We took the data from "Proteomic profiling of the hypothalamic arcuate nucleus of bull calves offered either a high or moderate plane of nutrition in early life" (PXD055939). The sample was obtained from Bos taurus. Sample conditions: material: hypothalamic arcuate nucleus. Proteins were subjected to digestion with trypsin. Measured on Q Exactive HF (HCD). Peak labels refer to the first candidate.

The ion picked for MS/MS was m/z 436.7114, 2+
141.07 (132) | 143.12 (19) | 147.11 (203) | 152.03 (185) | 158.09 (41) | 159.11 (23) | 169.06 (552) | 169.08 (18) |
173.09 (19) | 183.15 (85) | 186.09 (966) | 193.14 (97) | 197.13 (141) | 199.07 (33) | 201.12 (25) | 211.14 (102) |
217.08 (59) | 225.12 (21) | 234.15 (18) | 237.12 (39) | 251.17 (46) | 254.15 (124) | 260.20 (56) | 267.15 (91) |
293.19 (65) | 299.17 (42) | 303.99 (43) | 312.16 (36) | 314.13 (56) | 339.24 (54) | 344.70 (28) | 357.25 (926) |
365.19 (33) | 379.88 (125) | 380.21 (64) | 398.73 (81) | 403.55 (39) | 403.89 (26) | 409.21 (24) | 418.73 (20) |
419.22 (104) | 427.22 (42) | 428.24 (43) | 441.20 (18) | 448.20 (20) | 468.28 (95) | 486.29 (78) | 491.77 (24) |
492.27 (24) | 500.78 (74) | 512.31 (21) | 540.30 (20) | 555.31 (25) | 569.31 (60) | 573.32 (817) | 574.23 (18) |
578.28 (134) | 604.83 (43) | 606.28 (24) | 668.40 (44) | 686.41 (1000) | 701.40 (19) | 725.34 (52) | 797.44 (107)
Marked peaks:
147.11 y1
234.15 y2
578.28 y5
725.34 y6
267.15 a2
Top candidate: FFTDQSK - 0.90
Modifications: none | Calculated mass: 871.4076 Da | Error: +0.8 ppm | Explained intensity: 6% | Backbone bonds with an ion: 4 of 6 | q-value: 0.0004 | Taxon: Bos taurus | Order taken from the database: T3-Q5
Likely interfering peptide: GQISEPLK (2+, m/z 436.25): b2 186.09, y2 260.20, b3 299.17, y3 357.25, y4 486.29, y5 573.32, y6 686.41